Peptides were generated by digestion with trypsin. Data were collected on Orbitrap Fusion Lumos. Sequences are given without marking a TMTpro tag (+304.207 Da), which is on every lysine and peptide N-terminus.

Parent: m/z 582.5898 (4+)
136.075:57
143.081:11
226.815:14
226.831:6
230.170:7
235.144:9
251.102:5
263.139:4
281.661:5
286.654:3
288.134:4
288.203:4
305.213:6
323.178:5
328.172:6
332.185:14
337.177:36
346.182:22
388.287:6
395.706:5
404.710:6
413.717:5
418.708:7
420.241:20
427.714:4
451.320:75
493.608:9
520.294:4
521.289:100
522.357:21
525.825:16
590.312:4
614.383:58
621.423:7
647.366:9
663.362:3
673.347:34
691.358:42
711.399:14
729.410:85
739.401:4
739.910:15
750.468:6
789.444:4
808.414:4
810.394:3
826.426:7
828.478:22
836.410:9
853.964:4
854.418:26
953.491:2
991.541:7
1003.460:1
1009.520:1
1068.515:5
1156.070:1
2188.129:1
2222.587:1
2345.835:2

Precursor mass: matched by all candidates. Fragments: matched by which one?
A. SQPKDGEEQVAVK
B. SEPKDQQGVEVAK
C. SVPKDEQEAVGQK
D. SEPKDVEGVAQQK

SEPKDQQGVEVAK, candidate B.

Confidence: almost certain, 99%
Explained peaks: intact tag at 305.213; y1 at 451.320; b2 at 521.289; y2 at 522.357; b4(2+) at 525.825; y3 at 621.423; b6(2+) at 647.366; b7(2+) at 711.399; b8(2+) at 739.910; y4 at 750.468; b9(2+) at 789.444; b10(2+) at 853.964